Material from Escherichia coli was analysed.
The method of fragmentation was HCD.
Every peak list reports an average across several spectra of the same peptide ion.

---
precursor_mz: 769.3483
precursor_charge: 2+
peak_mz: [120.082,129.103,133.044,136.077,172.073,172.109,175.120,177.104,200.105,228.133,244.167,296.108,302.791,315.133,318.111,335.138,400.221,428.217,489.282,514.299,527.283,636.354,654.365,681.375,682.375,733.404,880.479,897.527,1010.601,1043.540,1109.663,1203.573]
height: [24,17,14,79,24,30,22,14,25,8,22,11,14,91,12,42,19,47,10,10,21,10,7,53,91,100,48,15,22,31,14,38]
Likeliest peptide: NGYC(cam)YFPFSLNR
Match confidence: 0.99
Protein's organism: Escherichia coli
Stretches of unproven order: N1-G2, S9-N11
Fragment annotation: 733.40 [y6], 136.08 [immonium Y], 880.48 [y7], 335.14 [b3], 1203.57 [y9], 1043.54 [y8], 120.08 [immonium F], 172.07 [b2], 175.12 [y1], 133.04 [immonium C(cam)], 318.11 [b3-17], 636.35 [y5], 489.28 [y4], 228.13 [internal LN]